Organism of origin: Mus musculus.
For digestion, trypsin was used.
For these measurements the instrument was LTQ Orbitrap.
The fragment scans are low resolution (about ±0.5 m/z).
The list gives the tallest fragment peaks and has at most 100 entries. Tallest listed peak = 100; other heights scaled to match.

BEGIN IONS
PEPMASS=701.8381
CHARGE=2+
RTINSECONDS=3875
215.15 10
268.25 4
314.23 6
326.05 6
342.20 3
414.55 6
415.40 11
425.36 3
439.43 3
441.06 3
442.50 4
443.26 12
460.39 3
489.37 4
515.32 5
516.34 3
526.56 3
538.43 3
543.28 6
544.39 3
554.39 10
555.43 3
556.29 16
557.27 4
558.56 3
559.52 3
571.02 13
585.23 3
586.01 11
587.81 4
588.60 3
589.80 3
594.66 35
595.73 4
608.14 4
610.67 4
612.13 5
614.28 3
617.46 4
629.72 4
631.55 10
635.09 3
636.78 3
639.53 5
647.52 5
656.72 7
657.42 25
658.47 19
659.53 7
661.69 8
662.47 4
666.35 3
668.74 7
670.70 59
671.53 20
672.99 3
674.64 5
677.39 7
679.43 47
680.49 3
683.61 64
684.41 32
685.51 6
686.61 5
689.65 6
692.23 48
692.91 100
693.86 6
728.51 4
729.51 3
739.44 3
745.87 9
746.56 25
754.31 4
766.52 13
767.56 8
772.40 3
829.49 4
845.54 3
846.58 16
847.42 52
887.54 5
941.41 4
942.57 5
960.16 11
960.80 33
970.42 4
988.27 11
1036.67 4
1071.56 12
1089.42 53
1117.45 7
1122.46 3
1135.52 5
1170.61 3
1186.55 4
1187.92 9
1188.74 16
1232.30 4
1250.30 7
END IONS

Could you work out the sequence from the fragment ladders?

Neutral mass 1401.662 Da (precursor m/z 701.8381, 2+).

From a start of water plus a proton (19.018), the y ions read from the C-terminal end:
y(n) 268.25: +249.23 = a stretch that the mass alone does not identify
y(n) 631.55: +363.30 = a stretch that the mass alone does not identify
y(n) 746.56: +115.01 = D
y(n) 847.42: +100.86 = T
y(n) 960.80: +113.38 = L/I
y(n) 1089.42: +128.62 = E
y(n) 1188.74: +99.32 = V
Final y -> MH+: 213.93 = a gap (could be D + V, or L/I + T, in either order)

b series (read from the N-terminus; start 1.007, a proton):
b2 215.15: +214.14 = a gap (could be D + V, or L/I + T, in either order)
b3 314.23: +99.08 = V
b4 443.26: +129.03 = E
b5 556.29: +113.03 = L/I
b6 657.42: +101.13 = T
b7 772.40: +114.98 = D
b8 887.54: +115.14 = D
b9 988.27: +100.73 = T
b10 1135.52: +147.25 = F
Spacing between the final b ion and MH+ minus water: 249.14 = a stretch that the mass alone does not identify

These steps get as far as <gap 214.14>VELTDDTF<gap 249.23>, leaving the gaps open. L = Leu or Ile.

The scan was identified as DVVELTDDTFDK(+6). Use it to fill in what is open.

214.14 = DV (calculated 214.095)
249.23 = DK(+6) (calculated 249.142)
Its calculated mass is 1401.661 Da, and the precursor gives 1401.662.

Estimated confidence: 99%
Fragment annotation: 215.15 [b2], 268.25 [y2], 314.23 [b3], 415.40 [y3 or a4], 425.36 [b4-H2O], 443.26 [b4], 538.43 [b5-H2O], 556.29 [b5], 557.27 [b5 isotope], 586.01 [y10-H2O^2+], 594.66 [y10^2+], 614.28 [y5-NH3], 631.55 [y5], 657.42 [b6], 692.91 [precursor-H2O^2+], 746.56 [y6], 754.31 [b7-H2O], 772.40 [b7], 829.49 [y7-H2O], 847.42 [y7], 887.54 [b8], 942.57 [y8-H2O], 960.80 [y8], 970.42 [b9-H2O], 988.27 [b9], 1071.56 [y9-H2O], 1089.42 [y9], 1117.45 [b10-H2O], 1135.52 [b10], 1170.61 [y10-H2O], 1188.74 [y10]